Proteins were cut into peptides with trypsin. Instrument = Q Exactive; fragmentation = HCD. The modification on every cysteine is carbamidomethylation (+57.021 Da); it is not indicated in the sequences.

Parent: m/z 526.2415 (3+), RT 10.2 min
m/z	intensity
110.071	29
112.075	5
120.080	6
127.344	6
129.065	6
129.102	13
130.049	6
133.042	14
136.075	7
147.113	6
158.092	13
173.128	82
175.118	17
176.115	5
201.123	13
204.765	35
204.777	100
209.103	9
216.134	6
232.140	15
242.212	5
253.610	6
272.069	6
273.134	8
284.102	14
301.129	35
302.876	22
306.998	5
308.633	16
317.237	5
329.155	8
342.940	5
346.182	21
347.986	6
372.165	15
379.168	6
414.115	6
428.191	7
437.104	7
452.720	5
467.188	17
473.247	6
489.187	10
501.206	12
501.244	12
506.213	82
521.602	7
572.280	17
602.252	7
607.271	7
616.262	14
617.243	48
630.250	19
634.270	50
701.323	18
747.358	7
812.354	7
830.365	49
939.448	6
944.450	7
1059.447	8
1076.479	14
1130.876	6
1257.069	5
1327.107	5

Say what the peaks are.
506.213 y4, 173.128 a2, 634.270 y5, 830.365 b7, 617.243 y5-NH3, 301.129 internal YH, 110.071 imm. H, 346.182 y3, 701.323 b6, 467.188 internal HAEE, 572.280 b5, 175.118 y1, 372.165 internal YHA, 232.140 y2, 133.042 imm. C(cam), 1076.479 y9, 158.092 y1-NH3, 201.123 b2, 501.206 internal YHAE, 501.244 b4, 489.187 y4-NH3, 209.103 internal HA, 329.155 y3-NH3, 273.134 internal YH-CO, 1059.447 y9-NH3, 136.075 imm. Y, 747.358 y6, 812.354 b7-H2O, 607.271 y10^2, 473.247 a4, 253.610 y4^2

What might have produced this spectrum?
TVYHAEEIQCNGR (0.99)

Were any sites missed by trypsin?
Count: 0.

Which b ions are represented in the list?
b2, b4, b5, b6 and b7.

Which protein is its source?
Cysteine and glycine-rich protein 3 (Csrp3, P50462), residues 16 to 28.

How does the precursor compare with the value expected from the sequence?
The deviation from the calculated m/z of 526.2439 is -4.6 ppm.